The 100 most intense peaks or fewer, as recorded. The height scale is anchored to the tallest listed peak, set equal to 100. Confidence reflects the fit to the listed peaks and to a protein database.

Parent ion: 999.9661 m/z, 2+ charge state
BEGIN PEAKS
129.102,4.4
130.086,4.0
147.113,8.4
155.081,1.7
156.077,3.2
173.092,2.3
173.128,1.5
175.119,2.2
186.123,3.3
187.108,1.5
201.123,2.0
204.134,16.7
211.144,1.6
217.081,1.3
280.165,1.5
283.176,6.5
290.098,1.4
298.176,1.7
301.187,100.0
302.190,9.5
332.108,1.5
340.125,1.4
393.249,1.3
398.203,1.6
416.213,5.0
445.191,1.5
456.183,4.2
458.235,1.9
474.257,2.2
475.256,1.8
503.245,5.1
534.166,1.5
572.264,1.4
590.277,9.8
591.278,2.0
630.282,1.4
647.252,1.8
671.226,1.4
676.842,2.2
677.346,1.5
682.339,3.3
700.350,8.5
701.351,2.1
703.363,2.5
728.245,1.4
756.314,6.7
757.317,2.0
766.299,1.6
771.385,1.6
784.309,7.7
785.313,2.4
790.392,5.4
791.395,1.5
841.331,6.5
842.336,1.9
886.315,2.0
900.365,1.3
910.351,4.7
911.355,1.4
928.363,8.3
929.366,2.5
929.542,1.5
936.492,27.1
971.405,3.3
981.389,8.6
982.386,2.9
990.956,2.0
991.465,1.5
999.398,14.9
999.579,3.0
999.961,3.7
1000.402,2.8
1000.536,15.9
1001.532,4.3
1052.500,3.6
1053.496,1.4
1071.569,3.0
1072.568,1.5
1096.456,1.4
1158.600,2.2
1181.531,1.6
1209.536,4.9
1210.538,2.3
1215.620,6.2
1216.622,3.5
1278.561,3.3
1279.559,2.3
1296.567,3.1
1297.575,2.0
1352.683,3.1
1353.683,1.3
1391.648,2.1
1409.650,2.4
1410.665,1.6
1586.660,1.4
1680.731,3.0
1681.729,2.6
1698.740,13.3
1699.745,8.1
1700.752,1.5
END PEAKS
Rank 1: ISEDSN(deam)HGSAPLSLSSDPGK (confidence 99%)
PTMs: deamidation on N6 | Monoisotopic mass: 1997.9178 Da | Precursor mass error: -0.1 ppm | Intensity explained: 74% | Organism: Homo sapiens
Interpreted peaks:
301.187  y3
204.134  y2
1698.740  b17
590.277  y6
302.190  y3 iso1
981.389  b10-H2O
147.113  y1
928.363  b9
1699.745  b17 iso1
784.309  b7
756.314  a7
841.331  b8
283.176  y3-H2O
1215.620  y13
790.392  y8
503.245  y5
416.213  y4
1209.536  b12
910.351  b9-H2O
129.102  y1-H2O
130.086  y1-NH3
999.961  parent²⁺
1216.622  y13 iso1
1278.561  b13-H2O
186.123  y2-H2O
1296.567  b13
1352.683  y14
1071.569  y11
1680.731  b17-H2O
982.386  b10-H2O iso1
1681.729  b17-H2O iso1
703.363  y7
929.366  b9 iso1
1409.650  b14
785.313  b7 iso1
1279.559  b13-H2O iso1
1210.538  b12 iso1
676.842  y14²⁺
1158.600  y12
1391.648  b14-H2O
591.278  y6 iso1
201.123  b2
1297.575  b13 iso1
990.956  parent-H2O²⁺
757.317  a7 iso1
842.336  b8 iso1
647.252  b6
298.176  int PLS
155.081  int PG
766.299  b7-H2O
211.144  int PL
1410.665  b14 iso1
398.203  y4-H2O
791.395  y8 iso1
173.128  a2
677.346  y14²⁺ iso1
332.108  int SED
445.191  b4
280.165  int PLS-H2O
1072.568  y11 iso1
1700.752  b17 iso2
187.108  y2-NH3
991.465  parent-H2O²⁺ iso1
340.125  int SN(deam)H
911.355  b9-H2O iso1
1096.456  b11
290.098  int SSD
572.264  y6-H2O
900.365  a9
1353.683  y14 iso1
217.081  int SE

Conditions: Sample source (organism): Homo sapiens. Sample conditions: clinical group: histologically normal; time: fetal; material: brain; extract: basic reversed-phase peptide fractionation; method: basic reversed-phase fractionation, LTQ Orbitrap Elite; fraction: 22. The peptides come from proteins digested with trypsin. The experiment used HCD for fragmentation.